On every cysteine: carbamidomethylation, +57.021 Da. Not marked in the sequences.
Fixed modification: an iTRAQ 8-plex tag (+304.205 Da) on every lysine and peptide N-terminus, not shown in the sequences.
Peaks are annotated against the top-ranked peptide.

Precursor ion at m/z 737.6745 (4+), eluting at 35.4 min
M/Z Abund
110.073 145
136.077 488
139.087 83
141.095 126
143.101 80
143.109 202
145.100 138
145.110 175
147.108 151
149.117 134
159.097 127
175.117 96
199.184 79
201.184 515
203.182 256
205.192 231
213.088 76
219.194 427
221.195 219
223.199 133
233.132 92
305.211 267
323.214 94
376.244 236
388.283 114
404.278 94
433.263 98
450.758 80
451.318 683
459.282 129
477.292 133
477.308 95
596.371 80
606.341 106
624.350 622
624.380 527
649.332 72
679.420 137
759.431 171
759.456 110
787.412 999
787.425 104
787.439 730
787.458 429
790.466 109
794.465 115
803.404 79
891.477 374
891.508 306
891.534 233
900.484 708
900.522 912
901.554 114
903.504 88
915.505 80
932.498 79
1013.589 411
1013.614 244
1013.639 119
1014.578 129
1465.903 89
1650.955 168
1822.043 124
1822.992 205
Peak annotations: 451.318 (y_1+ +K), 679.420 (y_3+ +LD), 794.465 (y_4+ +D), 891.508 (y_5+ +P), 1465.903 (y_8+ +AAK), 790.466 (y_9++ +N), 1650.955 (y_10+ +A), 1822.043 (y_12+ +GN), 376.244 (b_1+ +A), 477.292 (b_2+ +T), 787.425 (b_4+ +FY), 900.522 (b_5+ +L), 1013.589 (b_6+ +L), 459.282 (b_2-H2O+), 596.371 (a_3+), 759.431 (a_4+), 136.077 (Y immonium), 305.211 (intact tag)
Suggested sequence: ATFYLLIGNANAAKPDLDK
P(correct): 0.90
PTMs: only the fixed ones; Chemical formula: C114[13C]21H219N32[15N]3O37; Monoisotopic mass: 2946.6947 Da; Explained intensity: 32%; Protein match: Translocase of outer mitochondrial membrane 70 (TOMM70, A0ABI7X7H0); Protein positions: 337-355; Measured neutral mass: 2946.669 Da

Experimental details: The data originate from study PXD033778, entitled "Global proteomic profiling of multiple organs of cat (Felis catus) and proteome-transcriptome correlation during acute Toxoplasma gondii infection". Sample organism: Felis catus. Recorded for this sample: time: 7 days post-infection. The digest was prepared with trypsin. Analysis was carried out on TripleTOF 5600.